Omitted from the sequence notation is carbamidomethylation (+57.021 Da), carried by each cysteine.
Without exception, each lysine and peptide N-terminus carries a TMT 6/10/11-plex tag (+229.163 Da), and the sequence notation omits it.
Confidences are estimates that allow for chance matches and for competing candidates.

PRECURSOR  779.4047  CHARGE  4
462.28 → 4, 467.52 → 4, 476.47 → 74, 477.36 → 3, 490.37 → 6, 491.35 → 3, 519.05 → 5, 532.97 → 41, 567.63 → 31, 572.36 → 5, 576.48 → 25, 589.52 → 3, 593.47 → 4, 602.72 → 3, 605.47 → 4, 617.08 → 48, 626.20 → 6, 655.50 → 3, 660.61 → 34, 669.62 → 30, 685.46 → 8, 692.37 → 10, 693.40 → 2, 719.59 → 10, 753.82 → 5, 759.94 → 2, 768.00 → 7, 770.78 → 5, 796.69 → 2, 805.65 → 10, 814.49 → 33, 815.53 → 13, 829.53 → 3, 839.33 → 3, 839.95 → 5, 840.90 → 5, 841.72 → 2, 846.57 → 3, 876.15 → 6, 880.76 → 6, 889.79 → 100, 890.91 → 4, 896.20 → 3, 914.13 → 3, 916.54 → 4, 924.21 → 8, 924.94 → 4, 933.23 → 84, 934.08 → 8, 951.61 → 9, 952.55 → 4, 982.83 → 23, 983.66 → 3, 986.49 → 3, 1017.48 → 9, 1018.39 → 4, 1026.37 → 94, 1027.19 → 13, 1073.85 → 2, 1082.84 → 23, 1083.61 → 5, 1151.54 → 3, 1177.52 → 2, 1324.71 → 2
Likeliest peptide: LGATIEHISVSPAGDLFCTSHSDNK
P(correct): 99%
Not ruled out: none found
Modifications: only the fixed ones
Formula: C129[13C]8H218N34[15N]2O44S
Theoretical neutral mass: 3113.5857 Da
Share of listed intensity explained: 72%
Bonds covered: 18 of 24
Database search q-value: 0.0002
Source protein: WD repeat-containing protein 75 (WDR75, Q8IWA0)
Residues: 289-313
Measured neutral mass: 3113.590 Da
Order not fixed by the main ion series: L1-T4, P12-A13, G14-D15, N24-K25
Peaks accounted for:
462.28 → 4 "?", 467.52 → 4 "?", 476.47 → 74 "b_7++", 477.36 → 3 "?", 490.37 → 6 "y_2", 491.35 → 3 "y_2 iso1", 519.05 → 5 "?", 532.97 → 41 "b_8++", 567.63 → 31 "?", 572.36 → 5 "b_4", 576.48 → 25 "b_9++", 589.52 → 3 "?", 593.47 → 4 "?", 602.72 → 3 "?", 605.47 → 4 "y_3", 617.08 → 48 "?", 626.20 → 6 "?", 655.50 → 3 "?", 660.61 → 34 "?", 669.62 → 30 "b_11++", 685.46 → 8 "b_5", 692.37 → 10 "y_4", 693.40 → 2 "y_4 iso1", 719.59 → 10 "y_10++", 753.82 → 5 "?", 759.94 → 2 "?", 768.00 → 7 "?", 770.78 → 5 "?", 796.69 → 2 "?", 805.65 → 10 "y_12++", 814.49 → 33 "b_6", 815.53 → 13 "b_6 iso1", 829.53 → 3 "y_5", 839.33 → 3 "?", 839.95 → 5 "?", 840.90 → 5 "?", 841.72 → 2 "?", 846.57 → 3 "?", 876.15 → 6 "?", 880.76 → 6 "?", 889.79 → 100 "y_14++", 890.91 → 4 "?", 896.20 → 3 "b_16++", 914.13 → 3 "?", 916.54 → 4 "y_6", 924.21 → 8 "?", 924.94 → 4 "?", 933.23 → 84 "y_15++", 934.08 → 8 "?", 951.61 → 9 "b_7", 952.55 → 4 "b_7 iso1", 982.83 → 23 "y_16++", 983.66 → 3 "?", 986.49 → 3 "?", 1017.48 → 9 "y_7", 1018.39 → 4 "y_7 iso1", 1026.37 → 94 "y_17++", 1027.19 → 13 "?", 1073.85 → 2 "?", 1082.84 → 23 "y_18++", 1083.61 → 5 "?", 1151.54 → 3 "?", 1177.52 → 2 "y_8", 1324.71 → 2 "y_9"

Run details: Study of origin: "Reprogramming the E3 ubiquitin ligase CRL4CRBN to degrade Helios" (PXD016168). Sample source (organism): Homo sapiens. Recorded for this sample: run type: fraction series; strain: Jurkat; material: cells; health: T-cell acute lymphoblastic leukemia cell line; time: 4 hours; tmt channels: vehicle (DMSO) x3, ALV1 1 µM, ALV2 1 µM; fraction: 9. Enzymatic digestion was performed using trypsin. The instrument was Orbitrap Fusion Lumos, and the fragmentation method was CID. The fragment scans are low resolution (about ±0.5 m/z).